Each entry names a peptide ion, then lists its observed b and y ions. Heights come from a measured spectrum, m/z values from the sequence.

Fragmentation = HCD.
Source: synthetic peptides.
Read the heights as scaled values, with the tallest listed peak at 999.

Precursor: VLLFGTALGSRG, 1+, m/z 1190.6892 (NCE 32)
213.160 (400) "b2"
326.244 (450) "b3"
376.194 (390) "y4"
560.315 (480) "y6"
661.363 (340) "y7"
702.419 (949) "b7"
718.384 (470) "y8"
815.503 (250) "b8"
1115.657 (999) "b11"

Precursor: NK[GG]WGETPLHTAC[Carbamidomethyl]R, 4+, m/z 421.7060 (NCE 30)
175.119 (290) "y1"
253.131 (60) "y6^3"
272.137 (60) "b3^2"
285.482 (40) "y7^3"
322.650 (500) "y5^2"
335.150 (40) "y2"
357.188 (300) "b2"
379.192 (130) "y6^2"
406.187 (180) "y3"
427.719 (999) "y7^2"
478.243 (460) "y8^2"
507.234 (799) "y4"
542.764 (60) "y9^2"
543.267 (110) "b3"
571.275 (599) "y10^2"
600.289 (80) "b4"
644.293 (639) "y5"
664.314 (160) "y11^2"
757.377 (170) "y6"
854.430 (529) "y7"
955.478 (60) "y8"

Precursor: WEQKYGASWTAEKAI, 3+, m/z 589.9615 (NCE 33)
203.139 (432) "y2"
316.129 (675) "b2"
316.684 (81) "y6^2"
444.188 (216) "b3"
572.283 (162) "b4"
632.361 (999) "y6"
662.848 (135) "y12^2"
726.878 (162) "y13^2"
783.373 (486) "b13^2"
791.399 (270) "y14^2"
792.367 (81) "b6"
818.441 (297) "y7"
863.405 (189) "b7"
905.473 (189) "y8"
950.437 (270) "b8"
1136.516 (81) "b9"
1196.595 (162) "y11"

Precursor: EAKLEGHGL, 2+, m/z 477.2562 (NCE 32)
132.102 (188) "y1"
189.123 (333) "y2"
201.087 (145) "b2"
326.182 (333) "y3"
377.216 (420) "y7^2"
383.204 (536) "y4"
411.709 (492) "b8^2"
412.735 (246) "y8^2"
512.246 (680) "y5"
571.309 (43) "b5"
625.330 (999) "y6"
628.330 (43) "b6"
753.425 (333) "y7"
765.389 (58) "b7"
822.410 (43) "b8"
824.462 (72) "y8"

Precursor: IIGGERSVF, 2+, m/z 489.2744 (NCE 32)
166.086 (80) "y1"
227.175 (50) "b2"
508.288 (30) "y4"
694.352 (40) "y6"
751.373 (999) "y7"
812.462 (20) "b8"
864.457 (200) "y8"